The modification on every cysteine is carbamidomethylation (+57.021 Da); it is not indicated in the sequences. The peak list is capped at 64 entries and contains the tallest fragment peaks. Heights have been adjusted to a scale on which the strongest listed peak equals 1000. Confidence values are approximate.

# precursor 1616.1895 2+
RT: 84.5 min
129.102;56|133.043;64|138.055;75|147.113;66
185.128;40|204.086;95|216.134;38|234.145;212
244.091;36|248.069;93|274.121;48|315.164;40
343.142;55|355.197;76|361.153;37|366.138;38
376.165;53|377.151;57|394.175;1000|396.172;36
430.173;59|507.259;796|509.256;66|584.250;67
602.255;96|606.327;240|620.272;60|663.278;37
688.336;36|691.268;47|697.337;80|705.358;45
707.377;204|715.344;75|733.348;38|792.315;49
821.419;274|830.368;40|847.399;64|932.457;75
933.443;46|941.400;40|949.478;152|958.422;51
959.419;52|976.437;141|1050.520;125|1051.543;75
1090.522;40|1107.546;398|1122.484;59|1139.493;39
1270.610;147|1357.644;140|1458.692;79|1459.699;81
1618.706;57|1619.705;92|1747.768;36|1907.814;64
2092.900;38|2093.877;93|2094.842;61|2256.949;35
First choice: LATSCSLNEYGECQCTSYGTQNTVICSK (high)
Precursor error: +0.6 ppm; Explained intensity: 83%; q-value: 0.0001; Protein match: Epithelial cell adhesion molecule (Epcam, Q99JW5); Protein positions: 34-61; Order taken from the database: L1-A2, T3-S6, G11-Q14
Assignments: 129.10 (y1-18), 133.04 (imm(C(cam))), 147.11 (y1), 185.13 (b2), 216.13 (y2-18), 234.15 (y2), 244.09 (internal NE), 248.07 (internal SC), 274.12 (internal IC), 315.16 (internal SLN), 343.14 (internal CSL-18), 355.20 (b4-18), 361.15 (internal CSL), 376.17 (y3-18), 377.15 (y3-17), 394.18 (y3), 507.26 (y4), 602.26 (b6-18), 606.33 (y5), 620.27 (b6), 705.36 (a7), 707.38 (y6), 715.34 (b7-18), 733.35 (b7), 821.42 (y7), 830.37 (b8-17), 847.40 (b8), 932.46 (y8-17), 949.48 (y8), 958.42 (b9-18), 959.42 (b9-17), 976.44 (b9), 1050.52 (y9), 1090.52 (y10-17), 1107.55 (y10), 1122.48 (b10-17), 1139.49 (b10), 1270.61 (y11), 1357.64 (y12), 1458.69 (y13), 1459.70 (y13 isotope), 1618.71 (y14), 1619.71 (y14 isotope)

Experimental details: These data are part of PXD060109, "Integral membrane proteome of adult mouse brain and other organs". Source organism: Mus musculus. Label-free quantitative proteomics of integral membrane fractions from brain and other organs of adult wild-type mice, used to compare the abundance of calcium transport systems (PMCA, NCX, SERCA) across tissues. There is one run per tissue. Recorded for this sample: genotype: wild type; material: intestine; extract: integral membrane fraction (carbonate-extracted); time: adult. Digested with trypsin.